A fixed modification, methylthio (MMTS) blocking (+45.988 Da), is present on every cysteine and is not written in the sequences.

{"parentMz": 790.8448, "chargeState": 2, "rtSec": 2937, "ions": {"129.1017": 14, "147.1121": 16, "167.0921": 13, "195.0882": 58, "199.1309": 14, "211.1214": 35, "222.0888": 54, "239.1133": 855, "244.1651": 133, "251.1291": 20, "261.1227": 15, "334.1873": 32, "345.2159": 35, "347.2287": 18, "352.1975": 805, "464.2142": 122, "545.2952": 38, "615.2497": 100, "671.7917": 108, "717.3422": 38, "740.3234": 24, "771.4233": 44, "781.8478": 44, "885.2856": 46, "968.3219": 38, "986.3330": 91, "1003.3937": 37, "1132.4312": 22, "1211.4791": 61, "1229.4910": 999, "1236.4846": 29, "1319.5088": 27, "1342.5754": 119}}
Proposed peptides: {"THIPECHGDAETPK": "99%"}
Elemental formula: C65H101N19O23S2 | Error: -0.5 ppm | Share of listed intensity explained: 89% | Cleavages seen: 10 of 13
What each peak is:
y1-18: 129.10
y1: 147.11
int(HG-28): 167.09
int(HG): 195.09
a2: 211.12
b2: 239.11
y2: 244.17
b3-18: 334.19
y3: 345.22
b3: 352.20
y5: 545.30
y11^2: 615.25
y12^2: 671.79
y7: 717.34
y13^2: 740.32
precursor-18^2: 781.85
y9: 1003.39
y10: 1132.43
y11-18: 1211.48
y11: 1229.49
b11: 1236.48
b12-18: 1319.51
y12: 1342.58

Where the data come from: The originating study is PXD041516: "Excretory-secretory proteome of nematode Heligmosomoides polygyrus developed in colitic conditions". Organism: Heligmosomoides polygyrus bakeri. Sample conditions: material: excretory-secretory products; time: L4 stage (6 days post infection). Proteins were proteolysed with trypsin. MS/MS acquired on LTQ Orbitrap Elite.